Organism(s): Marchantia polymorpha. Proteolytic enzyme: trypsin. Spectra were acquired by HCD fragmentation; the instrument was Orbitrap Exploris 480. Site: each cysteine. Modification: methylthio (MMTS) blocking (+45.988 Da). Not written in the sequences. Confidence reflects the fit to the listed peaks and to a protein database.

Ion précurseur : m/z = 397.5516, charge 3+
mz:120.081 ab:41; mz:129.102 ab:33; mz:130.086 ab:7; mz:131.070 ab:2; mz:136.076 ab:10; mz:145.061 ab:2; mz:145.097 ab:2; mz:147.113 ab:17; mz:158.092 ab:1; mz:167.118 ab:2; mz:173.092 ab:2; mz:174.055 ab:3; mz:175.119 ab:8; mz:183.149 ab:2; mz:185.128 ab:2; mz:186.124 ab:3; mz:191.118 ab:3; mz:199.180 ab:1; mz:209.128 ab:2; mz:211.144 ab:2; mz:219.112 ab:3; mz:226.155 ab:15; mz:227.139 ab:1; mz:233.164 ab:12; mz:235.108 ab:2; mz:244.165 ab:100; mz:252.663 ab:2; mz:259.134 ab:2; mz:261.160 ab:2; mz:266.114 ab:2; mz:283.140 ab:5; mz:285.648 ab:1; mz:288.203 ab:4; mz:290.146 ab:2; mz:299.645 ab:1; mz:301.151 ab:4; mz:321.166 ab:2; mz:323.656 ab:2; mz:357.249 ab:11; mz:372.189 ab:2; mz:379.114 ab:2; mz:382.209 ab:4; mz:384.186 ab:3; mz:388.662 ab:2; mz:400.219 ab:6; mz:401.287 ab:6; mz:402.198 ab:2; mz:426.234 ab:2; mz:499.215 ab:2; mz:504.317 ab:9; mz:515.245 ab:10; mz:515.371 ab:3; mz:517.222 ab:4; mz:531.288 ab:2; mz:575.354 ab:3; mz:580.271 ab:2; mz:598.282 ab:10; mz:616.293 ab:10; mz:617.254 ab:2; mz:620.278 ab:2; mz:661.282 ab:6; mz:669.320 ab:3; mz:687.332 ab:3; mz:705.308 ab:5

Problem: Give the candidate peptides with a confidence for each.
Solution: DGKVDTAFIPK, probability 99%

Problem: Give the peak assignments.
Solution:
  147.113 y1
  244.165 y2
  357.249 y3
  504.317 y4
  252.663 y4 2+
  575.354 y5
  301.151 b3
  400.219 b4
  515.245 b5
  616.293 b6
  687.332 b7
  129.102 y1-H2O
  130.086 y1-NH3
  226.155 y2-H2O
  227.139 y2-NH3
  283.140 b3-H2O
  382.209 b4-H2O
  598.282 b6-H2O
  299.645 b6-H2O 2+
  669.320 b7-H2O
  145.061 a2
  145.097 TA-CO internal
  173.092 TA internal
  183.149 IP-CO internal
  186.124 GK internal
  191.118 AF-CO internal
  211.144 IP internal
  219.112 AF internal
  233.164 FI-CO internal
  261.160 FI internal
  120.081 F immonium

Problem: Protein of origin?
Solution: Biotin carboxylase (AXG93_669s1170, A0A176W9Z8), residues 531 to 541.